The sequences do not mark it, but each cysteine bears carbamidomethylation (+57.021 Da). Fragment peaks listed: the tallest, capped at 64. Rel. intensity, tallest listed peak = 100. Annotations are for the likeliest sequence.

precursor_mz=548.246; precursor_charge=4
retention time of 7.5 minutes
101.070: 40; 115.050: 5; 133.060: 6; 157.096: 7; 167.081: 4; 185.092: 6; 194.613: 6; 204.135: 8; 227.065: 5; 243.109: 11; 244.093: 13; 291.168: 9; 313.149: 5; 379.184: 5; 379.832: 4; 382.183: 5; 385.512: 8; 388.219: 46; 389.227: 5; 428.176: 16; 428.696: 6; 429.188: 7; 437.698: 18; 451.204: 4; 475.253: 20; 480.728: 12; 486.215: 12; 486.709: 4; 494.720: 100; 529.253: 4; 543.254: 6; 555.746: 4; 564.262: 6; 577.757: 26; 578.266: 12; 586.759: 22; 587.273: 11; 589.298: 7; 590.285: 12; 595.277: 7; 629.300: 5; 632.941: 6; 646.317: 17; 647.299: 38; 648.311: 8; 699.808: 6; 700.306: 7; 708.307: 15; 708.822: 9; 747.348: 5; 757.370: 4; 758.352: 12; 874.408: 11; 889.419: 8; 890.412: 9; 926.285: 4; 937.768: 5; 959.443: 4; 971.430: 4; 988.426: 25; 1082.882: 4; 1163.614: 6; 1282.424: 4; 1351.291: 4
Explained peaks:
204.135 y2 +GK
291.168 y3 +S
388.219 y4 +P
194.613 y4^2
475.253 y5 +S
589.298 y6 +N
646.317 y7 +G
115.050 b2 +GG
243.109 b3 +Q
451.204 b5 +AH
874.408 b9
437.698 b9^2
988.426 b10 +N
494.720 b10^2
543.254 b11^2 +P
586.759 b12^2 +S
708.307 b14^2 +QD
629.300 y7-17
379.184 y8-17^2
428.696 b9-18^2
429.188 b9-17^2
486.215 b10-17^2
577.757 b12-18^2
157.096 int PS-28
167.081 int PS-18
185.092 int PS
244.093 int QD
313.149 int PSQ
428.176 int PSQD
101.070 imm(Q)
Suggested sequence: GGQAHHGTQNPSQDQGNSPSGK selected as M+1 (55%) or GGQAHHGTQNPSQDQGN[Deamidated]SPSGK (20%) or GGQAHHGTQNPSQDQ[Deamidated]GNSPSGK (10%)
Protein: Semenogelin-2 (SEMG2, Q02383); Protein's organism: Homo sapiens; Precursor neutral mass: 2188.955 Da (M+1 peak)

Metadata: Species of origin: Homo sapiens. The sample was digested using trypsin. For these spectra the fragmentation method was HCD.